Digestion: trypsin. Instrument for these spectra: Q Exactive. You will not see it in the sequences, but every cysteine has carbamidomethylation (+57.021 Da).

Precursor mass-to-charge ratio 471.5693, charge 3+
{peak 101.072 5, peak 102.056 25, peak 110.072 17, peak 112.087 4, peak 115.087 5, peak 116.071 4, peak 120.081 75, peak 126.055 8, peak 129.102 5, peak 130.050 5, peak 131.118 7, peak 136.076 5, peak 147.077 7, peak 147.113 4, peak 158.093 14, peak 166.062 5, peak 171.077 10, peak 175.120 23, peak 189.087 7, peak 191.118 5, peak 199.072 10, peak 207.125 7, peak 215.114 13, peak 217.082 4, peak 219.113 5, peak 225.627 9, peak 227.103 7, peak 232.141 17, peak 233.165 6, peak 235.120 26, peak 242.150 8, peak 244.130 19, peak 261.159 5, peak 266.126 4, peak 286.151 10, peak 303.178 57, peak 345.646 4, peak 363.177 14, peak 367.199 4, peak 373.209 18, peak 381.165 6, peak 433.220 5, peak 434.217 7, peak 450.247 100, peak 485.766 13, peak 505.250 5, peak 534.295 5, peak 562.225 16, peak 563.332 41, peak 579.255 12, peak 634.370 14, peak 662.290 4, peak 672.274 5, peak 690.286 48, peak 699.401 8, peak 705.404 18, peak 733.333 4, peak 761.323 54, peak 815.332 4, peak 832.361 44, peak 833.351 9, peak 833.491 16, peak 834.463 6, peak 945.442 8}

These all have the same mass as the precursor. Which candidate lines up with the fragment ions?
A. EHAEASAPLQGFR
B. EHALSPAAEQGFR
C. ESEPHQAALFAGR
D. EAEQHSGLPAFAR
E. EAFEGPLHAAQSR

C
b and y ions with a match: 1 for A, 1 for B, 11 for C, 1 for D and 1 for E.

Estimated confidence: confident, 99%
Peak labels: 175.120 (y1), 232.141 (y2), 303.178 (y3), 450.247 (y4), 225.627 (y4++), 563.332 (y5), 634.370 (y6), 705.404 (y7), 485.766 (y9++), 534.295 (y10++), 217.082 (b2), 158.093 (y1-NH3), 215.114 (y2-NH3), 286.151 (y3-NH3), 433.220 (y4-NH3), 199.072 (b2-H2O), 562.225 (b5-H2O), 690.286 (b6-H2O), 345.646 (b6-H2O++), 761.323 (b7-H2O), 381.165 (b7-H2O++), 832.361 (b8-H2O), 833.351 (b8-NH3), 945.442 (b9-H2O), 102.056 (a1), 189.087 (a2), 191.118 (int(FA-CO)), 207.125 (int(PH-CO)), 219.113 (int(FA)), 227.103 (int(EP)), 233.165 (int(LF-CO)), 235.120 (int(PH)), 261.159 (int(LF)), 266.126 (int(HQ)), 363.177 (int(PHQ)), 434.217 (int(PHQA)), 505.250 (int(PHQAA)), 101.072 (immonium Q), 110.072 (immonium H), 112.087 (immonium R-NH3), 120.081 (immonium F)